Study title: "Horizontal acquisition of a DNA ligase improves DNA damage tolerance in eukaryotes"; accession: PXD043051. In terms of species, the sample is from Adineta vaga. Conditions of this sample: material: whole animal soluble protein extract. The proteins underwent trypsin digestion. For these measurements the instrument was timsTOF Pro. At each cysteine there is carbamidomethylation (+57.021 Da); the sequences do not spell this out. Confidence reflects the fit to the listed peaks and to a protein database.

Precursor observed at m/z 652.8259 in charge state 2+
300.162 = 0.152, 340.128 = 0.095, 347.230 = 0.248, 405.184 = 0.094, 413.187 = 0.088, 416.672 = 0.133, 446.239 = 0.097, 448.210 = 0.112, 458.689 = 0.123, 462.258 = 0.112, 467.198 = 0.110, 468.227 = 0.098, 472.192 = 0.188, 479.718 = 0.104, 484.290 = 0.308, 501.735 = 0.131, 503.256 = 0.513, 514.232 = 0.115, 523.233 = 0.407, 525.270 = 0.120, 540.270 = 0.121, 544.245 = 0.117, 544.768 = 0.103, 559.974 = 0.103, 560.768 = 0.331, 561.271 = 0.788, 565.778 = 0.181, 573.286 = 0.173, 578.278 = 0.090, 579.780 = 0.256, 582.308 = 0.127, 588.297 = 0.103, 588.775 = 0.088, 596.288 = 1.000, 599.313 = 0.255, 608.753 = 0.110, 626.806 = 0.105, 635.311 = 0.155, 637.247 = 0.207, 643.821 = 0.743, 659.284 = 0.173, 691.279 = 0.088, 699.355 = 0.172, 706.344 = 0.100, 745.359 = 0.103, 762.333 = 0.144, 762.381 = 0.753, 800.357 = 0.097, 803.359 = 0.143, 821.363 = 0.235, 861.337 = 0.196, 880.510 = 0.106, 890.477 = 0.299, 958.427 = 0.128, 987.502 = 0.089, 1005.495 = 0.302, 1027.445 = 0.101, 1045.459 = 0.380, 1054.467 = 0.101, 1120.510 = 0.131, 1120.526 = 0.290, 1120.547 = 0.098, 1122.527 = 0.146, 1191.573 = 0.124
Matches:
  LADDKYDHSIK [99%]
Mods: none
Intensity explained: 59%
Bond coverage: 10 of 10
Neutral mass: 1303.637 Da
Peaks accounted for:
300.162 = 0.152 (y5^2), 340.128 = 0.095 (int(DHS)), 347.230 = 0.248 (y3), 405.184 = 0.094 (unassigned), 413.187 = 0.088 (unassigned), 416.672 = 0.133 (unassigned), 446.239 = 0.097 (unassigned), 448.210 = 0.112 (unassigned), 458.689 = 0.123 (unassigned), 462.258 = 0.112 (unassigned), 467.198 = 0.110 (unassigned), 468.227 = 0.098 (unassigned), 472.192 = 0.188 (unassigned), 479.718 = 0.104 (b8^2), 484.290 = 0.308 (y4), 501.735 = 0.131 (unassigned), 503.256 = 0.513 (y8^2), 514.232 = 0.115 (b9-H2O^2), 523.233 = 0.407 (b9^2), 525.270 = 0.120 (b5-H2O), 540.270 = 0.121 (unassigned), 544.245 = 0.117 (unassigned), 544.768 = 0.103 (unassigned), 559.974 = 0.103 (unassigned), 560.768 = 0.331 (y9^2), 561.271 = 0.788 (unassigned), 565.778 = 0.181 (unassigned), 573.286 = 0.173 (unassigned), 578.278 = 0.090 (unassigned), 579.780 = 0.256 (b10^2), 582.308 = 0.127 (unassigned), 588.297 = 0.103 (unassigned), 588.775 = 0.088 (unassigned), 596.288 = 1.000 (y10^2), 599.313 = 0.255 (y5), 608.753 = 0.110 (unassigned), 626.806 = 0.105 (unassigned), 635.311 = 0.155 (unassigned), 637.247 = 0.207 (unassigned), 643.821 = 0.743 (p-H2O^2), 659.284 = 0.173 (unassigned), 691.279 = 0.088 (unassigned), 699.355 = 0.172 (unassigned), 706.344 = 0.100 (b6), 745.359 = 0.103 (y6-NH3), 762.333 = 0.144 (unassigned), 762.381 = 0.753 (y6), 800.357 = 0.097 (unassigned), 803.359 = 0.143 (b7-H2O), 821.363 = 0.235 (b7), 861.337 = 0.196 (unassigned), 880.510 = 0.106 (unassigned), 890.477 = 0.299 (y7), 958.427 = 0.128 (b8), 987.502 = 0.089 (y8-H2O), 1005.495 = 0.302 (y8), 1027.445 = 0.101 (b9-H2O), 1045.459 = 0.380 (b9), 1054.467 = 0.101 (unassigned), 1120.510 = 0.131 (unassigned), 1120.526 = 0.290 (y9), 1120.547 = 0.098 (unassigned), 1122.527 = 0.146 (unassigned), 1191.573 = 0.124 (y10)